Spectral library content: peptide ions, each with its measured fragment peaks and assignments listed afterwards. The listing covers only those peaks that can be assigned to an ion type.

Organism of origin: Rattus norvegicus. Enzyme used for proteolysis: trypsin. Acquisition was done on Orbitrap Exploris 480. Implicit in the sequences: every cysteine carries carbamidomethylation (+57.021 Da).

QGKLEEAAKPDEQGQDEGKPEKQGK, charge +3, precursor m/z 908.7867
129.102	54	y1-H2O
147.113	2	y1
158.092	2	a2
168.077	8	b2-H2O
186.087	3	b2
200.139	3	internal AK
204.134	9	y2
213.087	2	internal PD
296.171	11	b3-H2O
312.119	2	internal EEA-H2O
330.129	2	internal EEA
332.193	11	y3
342.130	3	internal PDE
355.197	4	internal KPE
401.164	2	internal EEAA
410.240	11	b4-NH3
427.266	8	b4
443.214	2	internal LEEA
460.288	8	y4
470.188	4	internal PDEQ
483.256	4	internal PEKQ
538.296	3	b5-H2O
539.281	7	b5-NH3
556.309	3	b5
558.288	3	y10++
667.341	3	b6-H2O
685.351	2	b6
686.383	38	y6
738.377	4	b7-H2O
739.365	6	b7-NH3
809.414	9	b8-H2O
814.477	3	y7
827.424	5	b8
847.092	7	y23+++
853.901	2	b16-H2O++
866.096	3	y24+++
866.433	7	y24+++ isotope
871.501	12	y8
902.783	40	parent-H2O+++
903.114	100	parent-NH3+++
937.509	8	b9-H2O
955.523	5	b9
1000.542	12	y9
1019.988	2	b19++
1115.567	9	y10
1296.646	2	b12
1300.651	15	y12
1424.697	2	b13
1428.704	3	y13
1557.748	12	y14
1769.828	38	y16
1835.839	2	b17-H2O
1897.923	10	y17
1968.961	8	y18
2020.954	4	b19-H2O
2039.998	11	y19
2151.036	4	y20-H2O
2298.084	14	y21
2411.167	13	y22
2504.197	3	b23-NH3
Estimated probability: 0.99